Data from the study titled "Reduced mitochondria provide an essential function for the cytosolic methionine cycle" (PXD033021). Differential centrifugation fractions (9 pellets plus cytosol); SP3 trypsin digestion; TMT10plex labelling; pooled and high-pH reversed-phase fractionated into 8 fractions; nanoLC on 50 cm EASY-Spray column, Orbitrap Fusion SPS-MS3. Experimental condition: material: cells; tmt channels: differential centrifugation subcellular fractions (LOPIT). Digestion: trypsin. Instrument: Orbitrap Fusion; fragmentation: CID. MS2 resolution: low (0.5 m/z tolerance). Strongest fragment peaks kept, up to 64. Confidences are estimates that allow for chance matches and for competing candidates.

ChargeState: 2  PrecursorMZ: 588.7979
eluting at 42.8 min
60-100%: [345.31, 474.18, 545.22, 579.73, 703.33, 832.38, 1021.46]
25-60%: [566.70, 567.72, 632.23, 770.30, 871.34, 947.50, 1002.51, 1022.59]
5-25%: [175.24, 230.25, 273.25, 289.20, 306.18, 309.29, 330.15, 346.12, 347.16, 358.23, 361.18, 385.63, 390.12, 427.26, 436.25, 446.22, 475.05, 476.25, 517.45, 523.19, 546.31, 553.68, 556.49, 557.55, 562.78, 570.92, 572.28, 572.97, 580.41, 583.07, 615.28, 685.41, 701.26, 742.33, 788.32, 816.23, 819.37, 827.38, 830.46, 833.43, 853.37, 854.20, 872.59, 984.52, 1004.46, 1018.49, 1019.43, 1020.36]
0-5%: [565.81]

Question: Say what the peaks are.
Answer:
545.22,b3
703.33,y6
579.73,parent-H2O 2+
474.18,b2
832.38,y7
345.31,b1
770.30,b5
1002.51,b7
871.34,b6
632.23,y5
446.22,a2
175.24,y1
984.52,b7-H2O
853.37,b6-H2O
390.12,y3-NH3
615.28,y5-NH3
546.31,b3 13C
475.05,b2 13C
685.41,y6-H2O
833.43,y7 13C
306.18,y2
854.20,b6-H2O 13C
742.33,a5

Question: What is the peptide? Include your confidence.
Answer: (+229.16)-DEAPQTMR 99%

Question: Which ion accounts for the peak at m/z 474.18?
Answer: The ion b2 gives the peak at m/z 474.18; it corresponds to the first 2 residues (DE), charge 1+.

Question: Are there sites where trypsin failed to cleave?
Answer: There are none.